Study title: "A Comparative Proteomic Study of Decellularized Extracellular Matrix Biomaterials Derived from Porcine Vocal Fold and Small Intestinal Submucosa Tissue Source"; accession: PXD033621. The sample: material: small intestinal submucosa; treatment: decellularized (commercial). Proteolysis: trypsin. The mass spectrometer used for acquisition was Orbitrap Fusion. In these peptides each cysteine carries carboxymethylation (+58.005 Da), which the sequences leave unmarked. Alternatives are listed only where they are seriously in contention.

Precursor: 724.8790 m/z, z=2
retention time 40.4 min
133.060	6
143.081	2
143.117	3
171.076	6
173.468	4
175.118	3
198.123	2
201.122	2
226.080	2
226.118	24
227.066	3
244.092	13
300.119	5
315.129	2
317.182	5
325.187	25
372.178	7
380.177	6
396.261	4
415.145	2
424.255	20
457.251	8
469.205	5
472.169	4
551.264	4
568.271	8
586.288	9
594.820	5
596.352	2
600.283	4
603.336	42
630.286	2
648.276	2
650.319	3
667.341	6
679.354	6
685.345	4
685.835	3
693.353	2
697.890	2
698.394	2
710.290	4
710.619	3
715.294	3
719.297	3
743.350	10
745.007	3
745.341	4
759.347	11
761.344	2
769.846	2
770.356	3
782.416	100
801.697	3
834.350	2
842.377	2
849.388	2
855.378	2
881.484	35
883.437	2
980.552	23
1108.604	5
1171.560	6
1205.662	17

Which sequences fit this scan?
DQPQVVPVEGPQR
Reliability: 0.99

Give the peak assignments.
| m/z | ion |
|---|---|
| 175.118 | y1 +R |
| 457.251 | y4 +GPQ |
| 586.288 | y5 +E |
| 782.416 | y7 +PV |
| 881.484 | y8 +V |
| 980.552 | y9 +V |
| 1108.604 | y10 +Q |
| 1205.662 | y11 +P |
| 603.336 | y11²⁺ |
| 244.092 | b2 +DQ |
| 469.205 | b4 +PQ |
| 568.271 | b5 +V |
| 667.341 | b6 +V |
| 594.820 | y11-NH3²⁺ |
| 226.080 | b2-H2O |
| 227.066 | b2-NH3 |
| 650.319 | b6-NH3 |
| 198.123 | int QP-CO |
| 226.118 | int QP |
| 325.187 | int PQV |
| 424.255 | int PQVV |

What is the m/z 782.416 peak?
m/z 782.416 = y7; the last 7 residues (PVEGPQR), charge 1+.

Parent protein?
Tenascin XB (TNXB, K7GRK7), residues 1093 to 1105 (not unique: other genes encoding it, 11).

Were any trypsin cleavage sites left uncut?
It has none.